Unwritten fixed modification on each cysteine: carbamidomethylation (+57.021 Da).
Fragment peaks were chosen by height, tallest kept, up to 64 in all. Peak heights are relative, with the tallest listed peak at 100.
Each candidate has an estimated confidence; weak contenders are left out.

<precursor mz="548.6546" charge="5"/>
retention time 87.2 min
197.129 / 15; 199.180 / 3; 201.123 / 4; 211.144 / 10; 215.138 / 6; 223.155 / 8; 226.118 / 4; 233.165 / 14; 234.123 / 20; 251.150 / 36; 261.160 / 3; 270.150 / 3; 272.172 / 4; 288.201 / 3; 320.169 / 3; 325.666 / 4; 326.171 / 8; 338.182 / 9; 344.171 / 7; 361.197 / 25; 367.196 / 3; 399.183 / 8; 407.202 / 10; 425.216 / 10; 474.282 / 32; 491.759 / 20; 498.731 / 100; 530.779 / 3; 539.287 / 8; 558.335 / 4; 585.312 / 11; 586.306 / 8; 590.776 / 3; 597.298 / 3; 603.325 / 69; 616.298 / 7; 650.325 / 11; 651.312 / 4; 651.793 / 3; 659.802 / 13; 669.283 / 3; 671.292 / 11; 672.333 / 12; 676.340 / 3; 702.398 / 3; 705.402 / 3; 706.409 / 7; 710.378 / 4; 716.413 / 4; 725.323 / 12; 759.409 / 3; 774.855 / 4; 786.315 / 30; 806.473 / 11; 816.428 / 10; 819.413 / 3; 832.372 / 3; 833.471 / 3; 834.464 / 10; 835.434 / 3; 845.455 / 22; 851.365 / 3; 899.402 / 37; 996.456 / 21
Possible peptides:
1) LHSSPQM[+15.9949]AAQHNMVDDGSGGVEIWR with an M+1 precursor (prob. 0.95)
Molecular formula: C114H176N36O39S2
Calculated mass: 2737.2337 Da
Intensity explained: 41%
Bond coverage: 15 of 24
Protein: Scinderin (Scin, Q60604)
Protein's organism: Mus musculus
Stretches of unproven order: L1-H2, P5-Q6, A8-N12, D16-S18, W24-R25
Peak assignments: {"361.197": "y(2) +WR", "474.282": "y(3) +I", "603.325": "y(4) +E", "702.398": "y(5) +V", "759.409": "y(6) +G", "816.428": "y(7) +G", "251.150": "b(2) +LH", "338.182": "b(3) +S", "425.216": "b(4) +S", "650.325": "b(6) +PQ", "325.666": "b(6)++", "399.183": "b(7)++ +M[+15.9949]", "659.802": "b(12)++", "725.323": "b(13)++ +M", "774.855": "b(14)++ +V", "832.372": "b(15)++ +D", "344.171": "y(2)-NH3", "585.312": "y(4)-H2O", "320.169": "b(3)-H2O", "407.202": "b(4)-H2O", "851.365": "b(8)-NH3", "223.155": "a(2)", "226.118": "int(PQ)", "326.171": "b(6)++ M+1"}

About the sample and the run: The sample originates from Mus musculus. Recorded for this sample: strain: Pkd1 flox/flox; Pax8rtTA; TetOCre; material: primary kidney cell culture; extract: anti-Anks3 immunoprecipitate, 75 kDa gel band. The digestion used trypsin. Spectra from Q Exactive Plus.